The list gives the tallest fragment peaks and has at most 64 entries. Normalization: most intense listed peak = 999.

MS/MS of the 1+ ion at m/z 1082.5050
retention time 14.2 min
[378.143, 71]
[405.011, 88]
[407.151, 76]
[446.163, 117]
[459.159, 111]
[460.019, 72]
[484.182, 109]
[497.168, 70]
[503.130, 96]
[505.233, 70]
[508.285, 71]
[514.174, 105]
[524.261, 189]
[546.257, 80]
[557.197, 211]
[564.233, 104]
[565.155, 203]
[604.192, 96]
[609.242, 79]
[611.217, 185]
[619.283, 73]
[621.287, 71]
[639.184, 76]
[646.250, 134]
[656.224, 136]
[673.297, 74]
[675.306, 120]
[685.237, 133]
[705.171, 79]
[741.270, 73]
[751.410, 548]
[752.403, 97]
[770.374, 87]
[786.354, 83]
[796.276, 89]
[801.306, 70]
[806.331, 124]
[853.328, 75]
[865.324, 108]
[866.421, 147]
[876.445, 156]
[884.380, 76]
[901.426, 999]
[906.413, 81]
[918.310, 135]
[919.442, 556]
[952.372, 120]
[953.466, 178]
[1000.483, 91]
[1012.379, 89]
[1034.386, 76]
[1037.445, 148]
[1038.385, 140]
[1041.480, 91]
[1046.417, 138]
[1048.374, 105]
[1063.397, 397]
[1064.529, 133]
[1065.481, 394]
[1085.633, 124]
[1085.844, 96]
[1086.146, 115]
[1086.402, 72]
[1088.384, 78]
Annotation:
* 524.26 = y4+
* 751.41 = y6+ +IN
* 866.42 = y7+ +D
* 953.47 = y8+ +S
* 646.25 = b6+
* 901.43 = b8+ +VR
* 621.29 = y5-NH3+
* 884.38 = b8-NH3+
* 1064.53 = precursor-H2O+
* 1065.48 = precursor-NH3+
* 752.40 = y6+ isotope
Putative peptide: ESDINSVRY (90%) / SEDVSQRVY (10%)
The evidence is split between these peptides.
Mass error: -5.8 ppm; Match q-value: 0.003; Protein match: Guanine nucleotide-binding protein subunit beta-5 (GNB5, O14775); Protein's organism: Homo sapiens; Measured neutral mass: 1081.498 Da; Stretches of unproven order: I4-N5, V7-R8

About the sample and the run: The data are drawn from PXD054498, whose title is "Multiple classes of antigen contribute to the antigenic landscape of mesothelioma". Sample from Homo sapiens. The sample: material: pleural effusion cells; clinical group: epithelioid malignant pleural mesothelioma; extract: HLA class I peptides (W6/32 immunoprecipitation). Undigested sample; no protease applied. The peptides were measured on Bruker Daltonics timsTOF series.